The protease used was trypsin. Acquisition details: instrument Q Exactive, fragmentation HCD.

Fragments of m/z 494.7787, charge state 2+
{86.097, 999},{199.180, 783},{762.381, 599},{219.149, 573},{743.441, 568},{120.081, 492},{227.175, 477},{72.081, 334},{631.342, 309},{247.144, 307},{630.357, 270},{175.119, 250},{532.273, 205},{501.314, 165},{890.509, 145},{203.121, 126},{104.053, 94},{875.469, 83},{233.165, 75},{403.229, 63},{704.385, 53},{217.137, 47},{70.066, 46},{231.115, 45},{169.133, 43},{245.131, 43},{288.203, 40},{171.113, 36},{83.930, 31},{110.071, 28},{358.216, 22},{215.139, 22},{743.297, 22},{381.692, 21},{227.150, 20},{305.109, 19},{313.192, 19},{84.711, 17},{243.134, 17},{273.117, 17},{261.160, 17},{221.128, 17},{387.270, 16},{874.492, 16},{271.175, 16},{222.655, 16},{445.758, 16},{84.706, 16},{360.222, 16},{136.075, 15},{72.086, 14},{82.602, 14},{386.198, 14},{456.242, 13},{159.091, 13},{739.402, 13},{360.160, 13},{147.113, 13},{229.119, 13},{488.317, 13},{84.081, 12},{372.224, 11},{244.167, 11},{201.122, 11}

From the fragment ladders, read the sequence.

The uncharged mass of the precursor at m/z 494.7787 (2+) is 987.543 Da.

y ladder (C-terminus first), start = water + proton (19.018):
y1 175.119: +156.101 = R
y3 403.229: +228.110 = a gap that fits D + L/I, or E + V, or M + P (order open)
y4 532.273: +129.044 = E
y5 631.342: +99.069 = V
y6 762.381: +131.039 = M
y7 875.469: +113.088 = L/I
MH+ exceeds the last y ion by 113.08, corresponding to L/I

The b series goes from the N-terminus, and its starting value is a proton (1.007):
b2 227.175: +226.168 = maybe L/I + L/I
b3 358.216: +131.041 = M

From these steps alone: LLMVE<gap 228.110>R. L is written for L/I.

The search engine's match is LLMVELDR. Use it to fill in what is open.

- LD: calculated 228.111, observed 228.110
The peptide's calculated mass is 987.542 Da.

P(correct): 0.98
Labelled peaks: 72.081 [V immonium], 86.097 [L/I immonium], 104.053 [M immonium], 175.119 [y1], 199.180 [a2], 201.122 [internal VE-CO], 203.121 [internal MV-CO], 215.139 [internal EL-CO], 217.137 [internal LM-CO], 227.175 [b2], 229.119 [internal VE], 231.115 [internal MV], 243.134 [internal EL], 245.131 [internal LM], 273.117 [y2-NH3], 358.216 [b3], 360.160 [internal MVE], 381.692 [y6^2+], 403.229 [y3], 532.273 [y4], 631.342 [y5], 762.381 [y6], 875.469 [y7]
Probably mixed in: VFLENVIR (2+, m/z 495.29): 247.144 [b2], 288.203 [y2], 387.270 [y3], 501.314 [y4], 630.357 [y5], 743.441 [y6], 890.509 [y7]